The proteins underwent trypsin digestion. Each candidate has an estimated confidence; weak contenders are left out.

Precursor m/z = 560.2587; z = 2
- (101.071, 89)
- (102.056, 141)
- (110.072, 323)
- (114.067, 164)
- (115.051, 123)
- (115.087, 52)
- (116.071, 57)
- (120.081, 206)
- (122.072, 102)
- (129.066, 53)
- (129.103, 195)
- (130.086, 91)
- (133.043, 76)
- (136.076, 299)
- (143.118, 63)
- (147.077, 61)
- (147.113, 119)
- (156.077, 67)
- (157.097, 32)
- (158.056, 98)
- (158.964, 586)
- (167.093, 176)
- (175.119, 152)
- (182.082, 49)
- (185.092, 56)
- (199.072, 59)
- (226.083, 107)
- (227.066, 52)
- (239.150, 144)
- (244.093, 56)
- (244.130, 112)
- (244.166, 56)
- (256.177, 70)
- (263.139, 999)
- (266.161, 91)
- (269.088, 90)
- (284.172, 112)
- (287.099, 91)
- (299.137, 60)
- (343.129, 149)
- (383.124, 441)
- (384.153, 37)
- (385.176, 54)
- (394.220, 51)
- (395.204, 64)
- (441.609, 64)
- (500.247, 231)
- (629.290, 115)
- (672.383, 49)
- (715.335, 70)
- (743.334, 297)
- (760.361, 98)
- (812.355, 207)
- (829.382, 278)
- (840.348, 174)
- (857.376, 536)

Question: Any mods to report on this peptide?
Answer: No reportable modification.

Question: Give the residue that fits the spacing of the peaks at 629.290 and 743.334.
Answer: Here the gap is 114.044, a match for asparagine (N) with its residue mass of 114.043.

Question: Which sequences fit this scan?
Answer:
#1 VREDENNPF: 99%

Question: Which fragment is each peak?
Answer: 102.06 = Imm-E, 120.08 = Imm-F, 239.15 = b2-NH3, 256.18 = b2, 263.14 = y2, 500.25 = b4, 629.29 = b5, 715.34 = a6, 743.33 = b6, 829.38 = a7, 840.35 = b7-NH3, 857.38 = b7

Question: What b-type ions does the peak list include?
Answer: b2, b4, b5, b6 and b7.

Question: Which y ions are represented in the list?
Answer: y2.

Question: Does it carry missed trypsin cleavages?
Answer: Number missed: 1, directly after R2.